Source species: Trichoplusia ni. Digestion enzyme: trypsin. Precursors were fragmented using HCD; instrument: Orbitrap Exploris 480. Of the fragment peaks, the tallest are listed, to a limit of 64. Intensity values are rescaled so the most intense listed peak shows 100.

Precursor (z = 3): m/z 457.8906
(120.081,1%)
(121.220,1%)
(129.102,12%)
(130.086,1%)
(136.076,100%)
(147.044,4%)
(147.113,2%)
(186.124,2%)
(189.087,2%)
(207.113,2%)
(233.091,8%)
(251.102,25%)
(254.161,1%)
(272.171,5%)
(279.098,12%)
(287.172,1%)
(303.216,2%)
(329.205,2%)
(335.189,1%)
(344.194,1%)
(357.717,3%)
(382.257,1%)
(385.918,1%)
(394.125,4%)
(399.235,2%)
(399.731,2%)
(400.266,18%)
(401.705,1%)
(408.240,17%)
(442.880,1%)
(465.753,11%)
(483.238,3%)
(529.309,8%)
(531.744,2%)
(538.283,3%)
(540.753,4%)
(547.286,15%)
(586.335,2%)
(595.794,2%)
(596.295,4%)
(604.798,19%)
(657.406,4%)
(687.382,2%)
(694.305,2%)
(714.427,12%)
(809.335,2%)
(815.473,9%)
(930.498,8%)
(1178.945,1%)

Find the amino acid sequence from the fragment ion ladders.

The 3+ precursor at m/z 457.8906 corresponds to a neutral mass of 1370.650 Da.

The y ions, taken from the C-terminus, build up from water plus a proton (19.018):
y1 147.113: +128.095 = K
y2 303.216: +156.103 = R
y3 400.266: +97.050 = P
y4 529.309: +129.043 = E
y5 657.406: +128.097 = K
y6 714.427: +57.021 = G
y7 815.473: +101.046 = T
y8 930.498: +115.025 = D
The whole peptide (MH+) lies 441.16 above the last y ion, matching a gap of unknown composition

So far the sequence reads [441.16 Da]DTGKEPRK, with masses in place of the unread parts.

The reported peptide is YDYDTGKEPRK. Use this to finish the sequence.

The gap of 441.16 is YDY, calculated 441.154.
Its calculated mass is 1370.647 Da, and the precursor gives 1370.650.

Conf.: 0.99
Peak annotations:
- y1-H2O, 129.102
- y1-NH3, 130.086
- imm(Y), 136.076
- y1, 147.113
- internal-GK, 186.124
- a2, 251.102
- internal-PR, 254.161
- b2, 279.098
- internal-TGK, 287.172
- y2, 303.216
- y5++, 329.205
- y6++, 357.717
- y3-H2O, 382.257
- internal-DYD, 394.125
- y7-H2O++, 399.235
- y7-NH3++, 399.731
- y3, 400.266
- y7++, 408.240
- y8++, 465.753
- y4, 529.309
- y9-H2O++, 538.283
- y9++, 547.286
- y10-H2O++, 595.794
- y10++, 604.798
- y5, 657.406
- y6, 714.427
- y7, 815.473
- y8, 930.498